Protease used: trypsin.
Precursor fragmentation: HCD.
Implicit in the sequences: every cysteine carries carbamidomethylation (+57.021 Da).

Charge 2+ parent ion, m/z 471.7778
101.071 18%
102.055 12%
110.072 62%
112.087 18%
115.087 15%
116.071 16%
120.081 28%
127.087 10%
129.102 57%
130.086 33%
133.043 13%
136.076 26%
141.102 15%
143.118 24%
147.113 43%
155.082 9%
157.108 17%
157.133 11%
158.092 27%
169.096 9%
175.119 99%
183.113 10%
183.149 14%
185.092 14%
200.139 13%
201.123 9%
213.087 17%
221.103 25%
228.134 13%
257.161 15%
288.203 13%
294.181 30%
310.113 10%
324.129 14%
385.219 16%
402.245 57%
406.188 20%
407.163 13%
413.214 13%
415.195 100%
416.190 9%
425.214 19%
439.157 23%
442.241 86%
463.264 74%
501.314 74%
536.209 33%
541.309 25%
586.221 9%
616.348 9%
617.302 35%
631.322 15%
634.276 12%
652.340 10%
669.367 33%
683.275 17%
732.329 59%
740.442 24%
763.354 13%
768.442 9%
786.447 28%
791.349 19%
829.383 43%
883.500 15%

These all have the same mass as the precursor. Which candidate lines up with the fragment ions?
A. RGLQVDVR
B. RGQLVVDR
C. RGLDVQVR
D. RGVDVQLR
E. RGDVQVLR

C - RGLDVQVR. The b and y ion matches total 5 for A, 3 for B, 8 for C, 4 for D and 4 for E.

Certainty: high, 99%
Labelled peaks: imm(Q) = 101.071, imm(R-NH3) = 112.087, y1-H2O = 157.108, y1-NH3 = 158.092, y1 = 175.119, y2-NH3 = 257.161, y3-NH3 = 385.219, y3 = 402.245, b4-NH3 = 425.214, b4 = 442.241, precursor-NH3++ = 463.264, y4 = 501.314, b5 = 541.309, b6-NH3 = 652.340, b6 = 669.367, a7 = 740.442, b7 = 768.442, y7 = 786.447